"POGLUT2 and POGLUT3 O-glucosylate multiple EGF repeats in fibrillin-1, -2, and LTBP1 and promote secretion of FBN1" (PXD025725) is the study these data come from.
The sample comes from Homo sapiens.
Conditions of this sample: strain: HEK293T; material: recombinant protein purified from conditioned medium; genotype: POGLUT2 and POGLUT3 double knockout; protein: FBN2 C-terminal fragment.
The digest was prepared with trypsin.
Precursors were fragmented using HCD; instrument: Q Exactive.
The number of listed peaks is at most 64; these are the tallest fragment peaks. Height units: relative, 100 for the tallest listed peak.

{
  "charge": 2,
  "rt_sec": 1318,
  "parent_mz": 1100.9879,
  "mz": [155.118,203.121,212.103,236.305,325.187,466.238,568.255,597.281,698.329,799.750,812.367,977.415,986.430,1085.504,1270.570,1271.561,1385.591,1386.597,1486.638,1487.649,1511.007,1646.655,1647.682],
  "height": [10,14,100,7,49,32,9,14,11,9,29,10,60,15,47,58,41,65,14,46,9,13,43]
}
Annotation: 466.238 -> y4 | 597.281 -> y5 +M | 698.329 -> y6 +T | 812.367 -> y7 +N | 1085.504 -> y9 +C[+57.0215]I | 1270.570 -> y11 +GQ | 1385.591 -> y12 +N[+0.9840] | 1486.638 -> y13 +T | 1646.655 -> y14 +C[+57.0215] | 977.415 -> y17-17^2 | 203.121 -> a2 | 325.187 -> internal PNL | 1386.597 -> y12+i
Call: VMPNLC[+57.0215]TN[+0.9840]GQC[+57.0215]INTMGSFR
Certainty: 0.98
Calculated mass: 2199.9534 Da
Matched intensity: 50%
Bond coverage: 9 of 18
Organism: Homo sapiens
Residues whose order the peaks leave open: V1-L5, G9-Q10, C11-I12, G16-R19